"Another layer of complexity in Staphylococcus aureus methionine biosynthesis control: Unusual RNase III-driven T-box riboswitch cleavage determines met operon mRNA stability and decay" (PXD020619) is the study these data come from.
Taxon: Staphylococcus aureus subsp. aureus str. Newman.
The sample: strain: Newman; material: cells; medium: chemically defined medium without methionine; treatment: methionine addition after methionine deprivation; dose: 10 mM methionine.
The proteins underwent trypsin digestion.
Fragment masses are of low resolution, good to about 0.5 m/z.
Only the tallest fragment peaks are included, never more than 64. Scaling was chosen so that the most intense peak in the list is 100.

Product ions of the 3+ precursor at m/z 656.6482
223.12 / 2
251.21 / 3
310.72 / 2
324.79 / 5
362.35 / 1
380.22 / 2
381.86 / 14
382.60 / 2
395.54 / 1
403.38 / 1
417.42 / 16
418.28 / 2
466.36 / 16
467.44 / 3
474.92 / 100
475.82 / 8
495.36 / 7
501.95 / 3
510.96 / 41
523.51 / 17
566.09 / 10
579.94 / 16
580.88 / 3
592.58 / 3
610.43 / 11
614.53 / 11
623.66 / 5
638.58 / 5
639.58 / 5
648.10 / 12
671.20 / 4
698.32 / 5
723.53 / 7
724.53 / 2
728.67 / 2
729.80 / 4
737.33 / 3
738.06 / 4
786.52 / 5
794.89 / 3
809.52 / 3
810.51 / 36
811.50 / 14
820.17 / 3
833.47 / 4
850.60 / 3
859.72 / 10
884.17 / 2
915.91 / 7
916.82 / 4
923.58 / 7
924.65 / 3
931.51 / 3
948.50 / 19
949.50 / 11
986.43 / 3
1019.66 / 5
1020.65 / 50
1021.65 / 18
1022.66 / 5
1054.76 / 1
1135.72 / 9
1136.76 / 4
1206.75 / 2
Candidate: HLEMHNADPISIDFYR(+10)
Confidence in the match: secure, 99%
Formula: C81[13C]6H128N20[15N]4O26S | Precursor mass error: -0.4 ppm | Explained intensity: 76% | Backbone bonds with an ion: 11 of 15 | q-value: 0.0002 | Protein match: Haloacid dehalogenase-like hydrolase (NWMN_2221, A0A0H3KIF3) | Position in protein: 27-42 | Species: Staphylococcus aureus | Measured neutral mass: 1966.923 Da
Fragment annotation: y3 495.36 | y4 610.43 | y5 723.53 | y6 810.51 | y7 923.58 | y8 1020.65 | y8^2+ 510.96 | y9 1135.72 | y10 1206.75 | y13^2+ 794.89 | y14^2+ 859.72 | b2 251.21 | b3 380.22 | b5^2+ 324.79 | b6^2+ 381.86 | b7 833.47 | b7^2+ 417.42 | b8 948.50 | b8^2+ 474.92 | b9^2+ 523.51 | b10^2+ 579.94 | y8-H2O^2+ 501.95 | b8-NH3 931.51 | b11-H2O^2+ 614.53 | y5 isotope 724.53 | y6 isotope 811.50 | y7 isotope 924.65 | b8 isotope 949.50 | y8 isotope 1021.65 | y9 isotope 1136.76